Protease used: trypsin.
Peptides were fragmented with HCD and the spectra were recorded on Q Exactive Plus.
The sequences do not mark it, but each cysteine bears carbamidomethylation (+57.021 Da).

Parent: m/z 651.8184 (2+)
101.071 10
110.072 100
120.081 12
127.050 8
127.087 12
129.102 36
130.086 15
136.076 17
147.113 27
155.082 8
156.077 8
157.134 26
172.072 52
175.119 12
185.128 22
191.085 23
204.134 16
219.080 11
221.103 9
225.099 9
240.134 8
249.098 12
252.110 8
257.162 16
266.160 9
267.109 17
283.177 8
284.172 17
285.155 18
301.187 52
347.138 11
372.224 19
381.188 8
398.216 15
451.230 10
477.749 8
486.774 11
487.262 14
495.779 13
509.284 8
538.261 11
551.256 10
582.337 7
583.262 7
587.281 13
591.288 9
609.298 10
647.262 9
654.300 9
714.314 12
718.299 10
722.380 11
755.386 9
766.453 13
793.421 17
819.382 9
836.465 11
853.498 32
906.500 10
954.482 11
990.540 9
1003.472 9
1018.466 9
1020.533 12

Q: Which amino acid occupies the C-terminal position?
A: K, lysine.

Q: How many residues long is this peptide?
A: The peptide has 12 residues.

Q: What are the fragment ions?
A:
- imm. Q, 101.07
- imm. H, 110.07
- y1-H2O, 129.10
- y1-NH3, 130.09
- imm. Y, 136.08
- y1, 147.11
- b2, 172.07
- y2, 204.13
- a3, 257.16
- y3-H2O, 283.18
- b3, 285.16
- y3, 301.19
- internal-AQM[+15.9949], 347.14
- y4, 372.22
- y5, 509.28
- y7-CH4SO, 755.39
- y7, 819.38
- y9-CH4SO, 954.48

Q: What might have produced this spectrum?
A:
1. GNIAQM[+15.9949]YHAPGK 99%
Probable second peptide in the scan: ALEHSALAINHK (2+, m/z 652.36): b2 185.13, y2 284.17, y3 398.22, b4 451.23, b5 538.26, y5 582.34, b6 609.30, b7 722.38, y7 766.45, b8 793.42, b9 906.50